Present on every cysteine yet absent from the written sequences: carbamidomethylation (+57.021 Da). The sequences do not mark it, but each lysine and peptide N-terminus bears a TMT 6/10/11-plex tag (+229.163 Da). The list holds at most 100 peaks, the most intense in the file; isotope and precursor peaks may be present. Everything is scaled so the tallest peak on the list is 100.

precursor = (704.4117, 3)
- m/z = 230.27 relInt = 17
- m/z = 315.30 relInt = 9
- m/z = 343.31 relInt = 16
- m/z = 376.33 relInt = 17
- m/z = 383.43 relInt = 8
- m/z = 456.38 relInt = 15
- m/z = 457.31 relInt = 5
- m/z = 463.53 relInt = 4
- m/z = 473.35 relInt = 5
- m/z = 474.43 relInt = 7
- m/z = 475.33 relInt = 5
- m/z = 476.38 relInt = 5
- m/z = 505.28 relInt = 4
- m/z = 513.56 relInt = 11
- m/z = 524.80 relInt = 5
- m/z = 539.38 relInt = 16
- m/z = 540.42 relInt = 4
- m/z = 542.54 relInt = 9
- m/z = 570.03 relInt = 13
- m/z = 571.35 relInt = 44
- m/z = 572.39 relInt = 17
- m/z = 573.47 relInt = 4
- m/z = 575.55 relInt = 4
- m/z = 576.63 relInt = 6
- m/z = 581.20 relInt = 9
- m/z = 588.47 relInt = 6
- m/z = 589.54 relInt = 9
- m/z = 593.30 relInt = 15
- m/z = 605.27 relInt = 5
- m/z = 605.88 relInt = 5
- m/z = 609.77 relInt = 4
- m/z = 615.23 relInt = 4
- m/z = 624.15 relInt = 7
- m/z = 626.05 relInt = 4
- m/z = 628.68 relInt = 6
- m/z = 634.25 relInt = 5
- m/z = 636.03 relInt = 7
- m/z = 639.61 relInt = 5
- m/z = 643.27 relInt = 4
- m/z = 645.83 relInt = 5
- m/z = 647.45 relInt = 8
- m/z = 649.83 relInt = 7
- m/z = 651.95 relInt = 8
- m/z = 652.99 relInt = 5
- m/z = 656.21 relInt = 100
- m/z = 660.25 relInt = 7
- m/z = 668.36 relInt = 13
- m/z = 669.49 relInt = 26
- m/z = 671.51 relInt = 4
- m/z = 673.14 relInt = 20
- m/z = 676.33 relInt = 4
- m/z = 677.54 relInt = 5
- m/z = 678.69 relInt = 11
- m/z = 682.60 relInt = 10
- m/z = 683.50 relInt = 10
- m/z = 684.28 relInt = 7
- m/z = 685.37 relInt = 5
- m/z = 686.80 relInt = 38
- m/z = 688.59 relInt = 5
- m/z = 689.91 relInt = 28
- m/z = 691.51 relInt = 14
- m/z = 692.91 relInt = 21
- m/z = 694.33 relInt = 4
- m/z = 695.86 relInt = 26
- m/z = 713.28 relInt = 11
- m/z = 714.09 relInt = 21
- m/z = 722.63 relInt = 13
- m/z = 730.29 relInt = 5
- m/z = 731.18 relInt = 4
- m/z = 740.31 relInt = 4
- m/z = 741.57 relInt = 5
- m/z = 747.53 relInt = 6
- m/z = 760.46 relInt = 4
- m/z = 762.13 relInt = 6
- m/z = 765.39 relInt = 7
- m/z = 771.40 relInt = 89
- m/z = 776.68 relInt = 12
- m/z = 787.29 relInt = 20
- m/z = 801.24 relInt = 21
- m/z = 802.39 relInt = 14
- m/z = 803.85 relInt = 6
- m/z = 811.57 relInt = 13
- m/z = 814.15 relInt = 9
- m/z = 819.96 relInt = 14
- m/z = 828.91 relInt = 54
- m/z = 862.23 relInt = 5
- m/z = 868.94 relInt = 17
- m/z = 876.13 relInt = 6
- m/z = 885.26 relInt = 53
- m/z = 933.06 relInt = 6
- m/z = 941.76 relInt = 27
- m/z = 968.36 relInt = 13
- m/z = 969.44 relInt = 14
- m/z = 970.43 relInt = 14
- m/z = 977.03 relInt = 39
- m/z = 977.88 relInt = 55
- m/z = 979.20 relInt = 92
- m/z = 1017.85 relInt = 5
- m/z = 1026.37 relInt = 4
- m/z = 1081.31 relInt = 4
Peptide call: ILN[Deamidated]DDTALKEYK - 98%
Mods: deamidation on N3
Theoretical neutral mass: 2110.2130 Da
Precursor mass error: +0.1 ppm
Intensity explained: 36%
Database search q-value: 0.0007
Protein match: UV excision repair protein RAD23 homolog B (RAD23B, P54727)
Residues: 52-63
Protein's organism: Homo sapiens
Observed mass: 2110.213 Da
Explained peaks: 656.21 y7++, 771.40 y9++, 828.91 y10++, 885.26 y11++, 571.35 b3, 787.29 b10++, 376.33 y1, 572.39 b3 iso1, 343.31 b1, 539.38 y2, 456.38 b2, 722.63 b9++, 570.03 y5++, 668.36 y3, 513.56 y4++, 315.30 a1, 457.31 b2 iso1, 540.42 y2 iso1

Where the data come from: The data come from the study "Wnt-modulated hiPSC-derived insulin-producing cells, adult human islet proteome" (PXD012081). Source species: Homo sapiens. The sample: run type: fraction series; material: hiPSC-derived pancreatic endocrine cells and adult pancreatic islets (mixed in TMT pool); extract: basic pH reversed-phase peptide fraction. The digestion used trypsin. Which instrument and fragmentation? Orbitrap Fusion and CID. Fragment masses are of low resolution, good to about 0.5 m/z.